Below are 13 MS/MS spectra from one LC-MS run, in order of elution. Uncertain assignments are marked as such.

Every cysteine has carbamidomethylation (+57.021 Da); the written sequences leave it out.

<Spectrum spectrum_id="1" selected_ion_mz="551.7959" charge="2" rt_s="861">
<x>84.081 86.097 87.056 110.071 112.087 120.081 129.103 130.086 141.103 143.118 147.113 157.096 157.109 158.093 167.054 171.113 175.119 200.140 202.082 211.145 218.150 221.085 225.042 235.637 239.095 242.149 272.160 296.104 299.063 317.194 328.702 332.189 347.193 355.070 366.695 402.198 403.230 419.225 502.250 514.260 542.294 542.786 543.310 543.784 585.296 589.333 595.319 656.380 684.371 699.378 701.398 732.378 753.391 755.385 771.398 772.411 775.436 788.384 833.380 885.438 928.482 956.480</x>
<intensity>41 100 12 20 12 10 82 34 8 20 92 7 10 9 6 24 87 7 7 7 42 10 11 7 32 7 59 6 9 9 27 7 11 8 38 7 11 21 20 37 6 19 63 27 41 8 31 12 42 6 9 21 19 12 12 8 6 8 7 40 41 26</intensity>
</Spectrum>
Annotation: 147.113 y1 +K, 218.150 y2 +A, 332.189 y3 +N, 419.225 y4 +S, 589.333 y6 +AV, 514.260 b4, 585.296 b5 +A, 684.371 b6 +V, 771.398 b7 +S, 885.438 b8 +N, 956.480 b9 +A, 129.103 y1-H2O, 130.086 y1-NH3, 200.140 y2-H2O, 402.198 y4-NH3, 928.482 y9-H2O, 753.391 b7-H2O, 542.786 precursor-H2O(2+), 143.118 internal AV-CO, 171.113 internal AV, 202.082 internal SN, 84.081 Imm-K-NH3, 86.097 Imm-L/I, 87.056 Imm-N, 112.087 Imm-R-NH3
Matches: {"RIEDAVSNAK": "confident"}
Modifications: none | Precursor error: -0.5 ppm | Explained intensity: 55% | Termini: one end was not made by the enzyme | Residues whose order the peaks leave open: R1-D4

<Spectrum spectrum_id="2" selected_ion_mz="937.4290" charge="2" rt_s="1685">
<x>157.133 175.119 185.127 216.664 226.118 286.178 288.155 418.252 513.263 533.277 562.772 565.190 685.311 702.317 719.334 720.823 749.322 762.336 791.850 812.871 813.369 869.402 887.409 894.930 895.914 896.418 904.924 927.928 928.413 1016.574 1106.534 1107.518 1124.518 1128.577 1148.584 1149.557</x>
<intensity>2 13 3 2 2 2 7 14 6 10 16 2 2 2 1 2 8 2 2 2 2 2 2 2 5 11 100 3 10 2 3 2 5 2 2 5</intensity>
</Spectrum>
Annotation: 175.119 y1 +R, 418.252 y3 +SR, 533.277 y4 +D, 719.334 y6 +AD, 1124.518 y9 +YEL, 562.772 y9(2+), 720.823 y12(2+) +SND, 185.127 b2 +AL, 286.178 b3 +T, 749.322 b7, 702.317 y6-NH3, 1106.534 y9-H2O, 1107.518 y9-NH3, 685.311 b7-CH4SO, 157.133 a2, 904.924 precursor-CH4SO(2+), 927.928 precursor-H2O(2+), 928.413 precursor-NH3(2+)
Matches: {"ALTM[Oxidation]SNDYELADDSRR picked at isotope +1": "confident"}
Modifications: oxidation on M4 | Explained intensity: 77% | Residues whose order the peaks leave open: A1-L2, S5-D7, Y8-L10, A11-D12, S14-R15

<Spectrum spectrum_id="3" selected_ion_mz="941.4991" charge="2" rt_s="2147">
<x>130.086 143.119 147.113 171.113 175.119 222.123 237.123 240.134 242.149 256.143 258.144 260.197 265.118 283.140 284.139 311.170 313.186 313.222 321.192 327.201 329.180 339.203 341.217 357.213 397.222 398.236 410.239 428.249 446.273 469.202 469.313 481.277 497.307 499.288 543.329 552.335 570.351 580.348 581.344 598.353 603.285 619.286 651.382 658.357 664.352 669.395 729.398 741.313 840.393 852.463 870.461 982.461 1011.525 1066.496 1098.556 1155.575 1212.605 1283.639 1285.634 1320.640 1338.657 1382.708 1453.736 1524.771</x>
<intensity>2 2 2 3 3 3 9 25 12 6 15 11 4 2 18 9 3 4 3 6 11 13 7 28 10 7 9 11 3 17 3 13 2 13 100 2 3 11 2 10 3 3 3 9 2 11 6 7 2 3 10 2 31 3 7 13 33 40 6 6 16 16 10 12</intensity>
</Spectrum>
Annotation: 147.113 y1 +K, 260.197 y2 +I, 446.273 y3 +W, 543.329 y4 +P, 658.357 y5 +D, 729.398 y6 +A, 1011.525 y9 +PGQ, 1098.556 y10 +S, 1155.575 y11 +G, 1212.605 y12 +G, 1283.639 y13 +A, 1382.708 y14 +V, 1453.736 y15 +A, 1524.771 y16 +A, 258.144 b2 +EK, 357.213 b3 +V, 428.249 b4 +A, 499.288 b5 +A, 598.353 b6 +V, 669.395 b7 +A, 870.461 b10 +GGS, 1338.657 b15, 130.086 y1-NH3, 240.134 b2-H2O, 339.203 b3-H2O, 410.239 b4-H2O, 481.277 b5-H2O, 580.348 b6-H2O, 651.382 b7-H2O, 852.463 b10-H2O, 1320.640 b15-H2O, 143.119 internal VA-CO, 171.113 internal VA, 242.149 internal VAA, 256.143 internal PW-CO, 283.140 internal PGQ, 284.139 internal PW, 313.186 internal AAVA, 341.217 internal VAAV, 397.222 internal PWI, 469.202 internal PGQAD
Matches: {"EKVAAVAGGSPGQADPWIK picked at isotope +1": "confident"}
Modifications: none | Explained intensity: 86% | Residues whose order the peaks leave open: E1-K2, P11-Q13

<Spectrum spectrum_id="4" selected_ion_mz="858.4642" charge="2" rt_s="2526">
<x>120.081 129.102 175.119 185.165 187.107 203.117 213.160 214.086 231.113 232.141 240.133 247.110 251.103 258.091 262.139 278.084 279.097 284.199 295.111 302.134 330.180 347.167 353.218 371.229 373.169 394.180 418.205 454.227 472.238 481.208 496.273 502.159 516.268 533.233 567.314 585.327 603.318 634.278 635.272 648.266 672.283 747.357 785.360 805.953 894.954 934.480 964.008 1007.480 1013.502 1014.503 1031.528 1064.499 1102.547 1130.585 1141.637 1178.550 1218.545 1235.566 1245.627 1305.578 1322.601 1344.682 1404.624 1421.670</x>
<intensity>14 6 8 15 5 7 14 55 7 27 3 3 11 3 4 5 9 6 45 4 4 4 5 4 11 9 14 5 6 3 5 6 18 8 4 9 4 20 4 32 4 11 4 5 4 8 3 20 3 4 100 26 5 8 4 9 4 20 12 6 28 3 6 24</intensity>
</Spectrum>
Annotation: 175.119 y1 +R, 603.318 y7, 934.480 y10 +PYA, 1031.528 y11 +P, 516.268 y11(2+), 1130.585 y12 +V, 1245.627 y13 +D, 1344.682 y14 +V, 213.160 b2 +IV, 284.199 b3 +A, 371.229 b4 +S, 585.327 b6 +VD, 1013.502 y11-H2O, 1014.503 y11-NH3, 353.218 b4-H2O, 567.314 b6-H2O, 185.165 a2, 302.134 internal SVD, 373.169 internal ASVD
Matches: {"IVASVDVPPYAGTGAAAR picked at isotope +1": "confident"}
Modifications: none | Explained intensity: 32% | Residues whose order the peaks leave open: I1-V2, P9-A11, G12-A17

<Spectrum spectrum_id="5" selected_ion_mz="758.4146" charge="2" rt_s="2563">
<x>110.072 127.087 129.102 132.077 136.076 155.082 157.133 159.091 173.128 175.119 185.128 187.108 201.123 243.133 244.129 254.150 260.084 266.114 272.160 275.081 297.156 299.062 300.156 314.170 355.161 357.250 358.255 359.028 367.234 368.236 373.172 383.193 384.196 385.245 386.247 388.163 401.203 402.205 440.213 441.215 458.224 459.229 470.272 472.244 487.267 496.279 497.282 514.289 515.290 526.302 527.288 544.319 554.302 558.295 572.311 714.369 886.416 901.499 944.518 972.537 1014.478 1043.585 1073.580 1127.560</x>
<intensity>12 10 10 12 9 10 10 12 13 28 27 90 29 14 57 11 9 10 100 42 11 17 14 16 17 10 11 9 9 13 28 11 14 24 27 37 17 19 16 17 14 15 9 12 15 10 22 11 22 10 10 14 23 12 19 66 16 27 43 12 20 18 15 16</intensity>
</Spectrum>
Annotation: 175.119 y1 +R, 944.518 y8, 1043.585 y9 +V, 187.108 b2 +VS, 244.129 b3 +G, 472.244 b5 +DL
Matches: {"VSGDLVSQQEILAR picked at isotope +1": "tentative"}

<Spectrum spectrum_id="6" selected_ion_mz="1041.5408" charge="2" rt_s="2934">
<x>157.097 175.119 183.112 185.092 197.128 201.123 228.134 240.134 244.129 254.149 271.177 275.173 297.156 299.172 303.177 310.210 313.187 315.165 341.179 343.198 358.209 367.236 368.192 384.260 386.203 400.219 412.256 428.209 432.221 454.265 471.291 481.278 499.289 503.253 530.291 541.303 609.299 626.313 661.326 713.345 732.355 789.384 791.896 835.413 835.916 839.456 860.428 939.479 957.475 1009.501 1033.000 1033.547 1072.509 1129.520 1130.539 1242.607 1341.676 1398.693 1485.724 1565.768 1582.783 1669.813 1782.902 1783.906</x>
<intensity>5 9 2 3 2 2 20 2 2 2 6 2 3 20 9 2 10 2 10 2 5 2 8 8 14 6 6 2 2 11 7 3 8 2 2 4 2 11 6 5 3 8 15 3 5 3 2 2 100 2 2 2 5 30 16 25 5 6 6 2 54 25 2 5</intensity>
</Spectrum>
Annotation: 175.119 y1 +R, 303.177 y3 +GA, 432.221 y4 +E, 503.253 y5 +A, 661.326 y7 +SA, 732.355 y8 +A, 789.384 y9 +G, 860.428 y10 +A, 957.475 y11 +P, 1072.509 y12 +D, 1129.520 y13 +G, 1242.607 y14 +L, 1341.676 y15 +V, 1398.693 y16 +G, 1485.724 y17 +S, 1582.783 y18 +P, 791.896 y18(2+), 1669.813 y19 +S, 835.413 y19(2+), 1782.902 y20 +L, 157.097 b2 +GV, 228.134 b3 +A, 299.172 b4 +A, 412.256 b5 +L, 499.289 b6 +S, 839.456 b10, 1565.768 y18-NH3, 481.278 b6-H2O, 271.177 a4, 384.260 a5, 471.291 a6, 183.112 internal LS-H2O, 185.092 internal SP, 201.123 internal LS, 244.129 internal SGV, 297.156 internal PAGA, 341.179 internal PSGV, 343.198 internal AALS, 454.265 internal PSGVL, 835.916 y19(2+) iso1, 1783.906 y20 iso1
Matches: {"GVAALSPSGVLGDPAGASAAEGAR picked at isotope +1": "confident"}
Modifications: none | Explained intensity: 81% | Residues whose order the peaks leave open: G1-V2, S18-A19, G22-A23

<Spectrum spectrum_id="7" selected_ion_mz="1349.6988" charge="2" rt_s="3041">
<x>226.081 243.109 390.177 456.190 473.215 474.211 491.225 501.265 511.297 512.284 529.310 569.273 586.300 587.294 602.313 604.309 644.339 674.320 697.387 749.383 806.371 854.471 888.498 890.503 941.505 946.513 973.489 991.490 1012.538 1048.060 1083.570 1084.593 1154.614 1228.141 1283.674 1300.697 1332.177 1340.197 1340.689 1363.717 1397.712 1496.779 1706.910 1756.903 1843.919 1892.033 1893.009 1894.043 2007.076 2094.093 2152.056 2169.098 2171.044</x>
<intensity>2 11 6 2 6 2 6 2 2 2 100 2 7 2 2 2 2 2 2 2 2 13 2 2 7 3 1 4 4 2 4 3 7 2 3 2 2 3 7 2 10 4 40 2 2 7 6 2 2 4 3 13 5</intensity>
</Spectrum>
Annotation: 529.310 y5, 644.339 y6 +D, 854.471 y8 +PL, 941.505 y9 +S, 1012.538 y10 +A, 1083.570 y11 +A, 1154.614 y12 +A, 1283.674 y13 +E, 1397.712 y14 +N, 1496.779 y15 +V, 1706.910 y17 +PL, 1892.033 y19 +GK, 946.513 y19(2+), 2007.076 y20 +D, 2094.093 y21 +S, 1228.141 y24(2+) +FTL, 243.109 b2 +NQ, 390.177 b3 +F, 491.225 b4 +T, 604.309 b5 +L, 806.371 b7 +SD, 991.490 b9 +GK, 1300.697 b12 +PLV, 1756.903 b17, 1843.919 b18 +S, 2169.098 b21 +PLD, 511.297 y5-H2O, 512.284 y5-NH3, 226.081 b2-NH3, 473.215 b4-H2O, 586.300 b5-H2O, 674.320 b6-NH3, 973.489 b9-H2O, 2152.056 b21-NH3, 1340.197 precursor-H2O(2+), 1340.689 precursor-NH3(2+)
Matches: {"NQFTLSDGKPLVNEAAASPLDPSAVR picked at isotope +1": "confident"}
Modifications: none | Explained intensity: 87% | Residues whose order the peaks leave open: N1-Q2, G8-K9, P10-L11, P19-L20, P22-R26

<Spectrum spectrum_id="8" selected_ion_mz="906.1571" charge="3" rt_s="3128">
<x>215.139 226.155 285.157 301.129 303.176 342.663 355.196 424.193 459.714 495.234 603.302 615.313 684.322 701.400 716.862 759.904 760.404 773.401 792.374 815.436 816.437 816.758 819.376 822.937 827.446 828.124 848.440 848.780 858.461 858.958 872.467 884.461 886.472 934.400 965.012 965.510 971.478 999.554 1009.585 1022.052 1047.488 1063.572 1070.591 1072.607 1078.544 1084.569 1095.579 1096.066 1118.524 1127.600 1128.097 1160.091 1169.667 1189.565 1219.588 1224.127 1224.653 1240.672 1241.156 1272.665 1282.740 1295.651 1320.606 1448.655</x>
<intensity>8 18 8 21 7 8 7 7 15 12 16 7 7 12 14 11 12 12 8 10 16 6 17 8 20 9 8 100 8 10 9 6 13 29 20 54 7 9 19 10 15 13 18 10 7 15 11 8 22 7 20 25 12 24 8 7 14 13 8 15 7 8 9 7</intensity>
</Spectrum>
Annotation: 701.400 y7, 815.436 y8 +N, 886.472 y9 +A, 999.554 y10 +L, 1070.591 y11 +A, 1169.667 y12 +V, 1282.740 y13 +L, 971.478 b9, 1084.569 b10 +I, 1295.651 b13 +PGG, 716.862 b14(2+) +H, 773.401 b15(2+) +L, 822.937 b16(2+) +V, 858.461 b17(2+) +A, 816.437 y8 iso1, 858.958 b17(2+) iso1
Matches: {"ERLGLSADEIPGGHLVALANPSAVTAR picked at isotope +2": "fairly confident"}
Modifications: none | Explained intensity: 20% | Residues whose order the peaks leave open: E1-E9, P11-G13, P21-R27

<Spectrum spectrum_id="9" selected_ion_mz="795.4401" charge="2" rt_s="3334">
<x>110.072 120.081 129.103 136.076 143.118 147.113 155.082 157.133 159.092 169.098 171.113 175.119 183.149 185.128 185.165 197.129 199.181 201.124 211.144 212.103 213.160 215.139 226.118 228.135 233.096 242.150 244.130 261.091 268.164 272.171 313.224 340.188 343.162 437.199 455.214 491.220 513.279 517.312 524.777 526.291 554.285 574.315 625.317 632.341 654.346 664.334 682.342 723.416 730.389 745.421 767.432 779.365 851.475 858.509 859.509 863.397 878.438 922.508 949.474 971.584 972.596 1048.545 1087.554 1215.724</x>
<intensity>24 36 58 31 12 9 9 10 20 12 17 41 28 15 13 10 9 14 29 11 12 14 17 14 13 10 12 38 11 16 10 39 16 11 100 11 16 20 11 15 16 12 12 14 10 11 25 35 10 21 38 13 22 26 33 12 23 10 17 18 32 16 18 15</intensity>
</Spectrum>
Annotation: 175.119 y1 +R, 517.312 y5, 632.341 y6 +D, 745.421 y7 +L, 858.509 y8 +L, 971.584 y9 +L, 261.091 b2 +ME, 730.389 b6, 233.096 a2, 859.509 y8 iso1, 972.596 y9 iso1
Matches: {"MEIDKLLLDASLAR picked at isotope +2": "fairly confident"}
Modifications: none | Explained intensity: 21% | Residues whose order the peaks leave open: M1-E2, I3-K5, A10-A13

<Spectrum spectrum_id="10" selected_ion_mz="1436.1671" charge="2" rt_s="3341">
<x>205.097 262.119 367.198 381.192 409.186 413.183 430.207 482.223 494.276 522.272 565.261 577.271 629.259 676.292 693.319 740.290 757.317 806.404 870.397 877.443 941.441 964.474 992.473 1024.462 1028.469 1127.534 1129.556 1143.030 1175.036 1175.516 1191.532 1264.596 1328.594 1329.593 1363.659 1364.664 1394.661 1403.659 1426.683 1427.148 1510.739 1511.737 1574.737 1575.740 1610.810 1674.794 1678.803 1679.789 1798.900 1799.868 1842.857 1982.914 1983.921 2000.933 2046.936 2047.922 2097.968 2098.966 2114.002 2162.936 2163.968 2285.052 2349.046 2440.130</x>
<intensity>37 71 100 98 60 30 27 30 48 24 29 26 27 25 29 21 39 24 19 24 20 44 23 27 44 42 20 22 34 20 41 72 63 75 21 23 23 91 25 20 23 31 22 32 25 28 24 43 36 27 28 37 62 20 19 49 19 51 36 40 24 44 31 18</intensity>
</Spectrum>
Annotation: 367.198 y3 +GYK, 482.223 y4 +D, 629.259 y5 +M[Oxidation], 757.317 y6 +Q, 870.397 y7 +I, 941.441 y8 +A, 1028.469 y9 +S, 1191.532 y10 +Y, 1328.594 y11 +H, 1574.737 y13 +FV, 2046.936 y19, 205.097 b2 +GF, 262.119 b3 +G, 409.186 b4 +F, 522.272 b5 +I, 565.261 y5-CH4SO, 693.319 y6-CH4SO, 740.290 y6-NH3, 806.404 y7-CH4SO, 877.443 y8-CH4SO, 964.474 y9-CH4SO, 1127.534 y10-CH4SO, 1264.596 y11-CH4SO, 1363.659 y12-CH4SO, 1510.739 y13-CH4SO, 1982.914 y19-CH4SO, 381.192 a4, 494.276 a5, 1329.593 y11 iso1, 1364.664 y12-CH4SO iso1, 1511.737 y13-CH4SO iso1, 1575.740 y13 iso1, 1983.921 y19-CH4SO iso1, 2047.922 y19 iso1
Matches: {"GFGFISVDGGGSDVFVHYSAIQM[Oxidation]DGYK picked at isotope +2": "confident"}
Modifications: oxidation on M23 | Explained intensity: 61% | Residues whose order the peaks leave open: G1-F2, S6-D8, G9-V14, F15-V16, G25-K27

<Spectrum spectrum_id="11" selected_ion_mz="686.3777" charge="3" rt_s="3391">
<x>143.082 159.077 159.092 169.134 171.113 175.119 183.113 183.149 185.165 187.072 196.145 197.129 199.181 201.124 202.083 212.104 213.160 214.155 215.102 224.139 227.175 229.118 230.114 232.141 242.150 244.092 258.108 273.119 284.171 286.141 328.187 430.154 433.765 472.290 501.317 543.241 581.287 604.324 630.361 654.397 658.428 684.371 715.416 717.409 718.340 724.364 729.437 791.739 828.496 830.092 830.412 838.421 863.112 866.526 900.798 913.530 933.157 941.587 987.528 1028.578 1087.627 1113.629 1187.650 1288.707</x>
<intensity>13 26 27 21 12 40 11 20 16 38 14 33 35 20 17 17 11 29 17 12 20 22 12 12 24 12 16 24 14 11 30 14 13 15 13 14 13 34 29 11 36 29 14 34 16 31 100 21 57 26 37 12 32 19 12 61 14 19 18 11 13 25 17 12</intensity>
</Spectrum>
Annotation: 284.171 y2 +HK, 654.397 y6, 987.528 y9 +DAF, 1187.650 y11 +TV, 215.102 b2 +VD, 328.187 b3 +I
Matches: {"VDILLQGETVDAFSAIVHK picked at isotope +2": "tentative"}

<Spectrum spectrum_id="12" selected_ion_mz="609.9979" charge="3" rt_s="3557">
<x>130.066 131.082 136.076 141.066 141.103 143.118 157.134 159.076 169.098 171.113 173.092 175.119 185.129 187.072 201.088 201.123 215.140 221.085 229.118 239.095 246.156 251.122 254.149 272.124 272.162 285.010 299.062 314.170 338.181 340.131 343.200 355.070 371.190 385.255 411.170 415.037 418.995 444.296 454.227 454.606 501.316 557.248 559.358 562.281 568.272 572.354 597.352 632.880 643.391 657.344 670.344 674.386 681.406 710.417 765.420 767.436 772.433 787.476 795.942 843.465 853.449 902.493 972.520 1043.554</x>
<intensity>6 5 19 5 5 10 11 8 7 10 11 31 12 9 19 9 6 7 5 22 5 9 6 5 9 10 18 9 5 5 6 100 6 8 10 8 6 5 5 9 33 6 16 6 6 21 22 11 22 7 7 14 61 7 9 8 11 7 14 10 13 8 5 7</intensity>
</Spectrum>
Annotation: 175.119 y1 +R, 444.296 y4 +AVV, 501.316 y5 +G, 572.354 y6 +A, 643.391 y7 +A, 772.433 y8 +E, 843.465 y9 +A, 972.520 y10 +E, 1043.554 y11 +A, 187.072 b2 +AD, 670.344 b7, 765.420 b8-H2O, 159.076 a2, 272.162 a3, 272.124 internal AEA, 314.170 internal LAE
Matches: {"ADLDAALLAEAEAAGAVVR picked at isotope +2": "confident"}
Modifications: none | Explained intensity: 25% | Residues whose order the peaks leave open: A1-D2, L3-L7, A16-V18

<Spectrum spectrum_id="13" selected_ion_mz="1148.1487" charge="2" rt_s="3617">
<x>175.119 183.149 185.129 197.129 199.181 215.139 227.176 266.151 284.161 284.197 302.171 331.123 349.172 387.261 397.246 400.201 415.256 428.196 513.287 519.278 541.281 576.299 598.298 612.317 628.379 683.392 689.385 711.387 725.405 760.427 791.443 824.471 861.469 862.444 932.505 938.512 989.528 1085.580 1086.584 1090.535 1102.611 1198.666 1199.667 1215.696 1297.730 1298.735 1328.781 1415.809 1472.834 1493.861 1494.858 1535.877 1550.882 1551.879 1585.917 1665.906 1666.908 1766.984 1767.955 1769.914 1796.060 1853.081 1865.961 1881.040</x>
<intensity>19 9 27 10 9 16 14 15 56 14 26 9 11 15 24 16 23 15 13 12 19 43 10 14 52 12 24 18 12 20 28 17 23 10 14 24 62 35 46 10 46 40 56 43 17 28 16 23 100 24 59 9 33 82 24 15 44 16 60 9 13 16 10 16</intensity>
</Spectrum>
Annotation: 175.119 y1 +R, 628.379 y6, 791.443 y7 +Y, 938.512 y8 +F, 1085.580 y9 +F, 1198.666 y10 +L, 1297.730 y11 +V, 1493.861 y13 +PV, 1550.882 y14 +G, 1665.906 y15 +D, 302.171 b3 +LST, 415.256 b4 +L, 1666.908 b15, 284.161 b3-H2O, 397.246 b4-H2O, 387.261 a4, 1086.584 y9 iso1, 1199.667 y10 iso1, 1298.735 y11 iso1, 1494.858 y13 iso1, 1551.879 y14 iso1
Matches: {"LSTLLTDGPVVLFFYPAALTR picked at isotope +1": "confident"}
Modifications: none | Explained intensity: 45% | Residues whose order the peaks leave open: L1-T3, L5-T6, P9-V10, P16-T20

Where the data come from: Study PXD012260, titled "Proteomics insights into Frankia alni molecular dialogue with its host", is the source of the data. Sample from Frankia alni ACN14a. Sample details: strain: ACN14a. The proteins had been digested by trypsin. Instrument for these spectra: Q Exactive.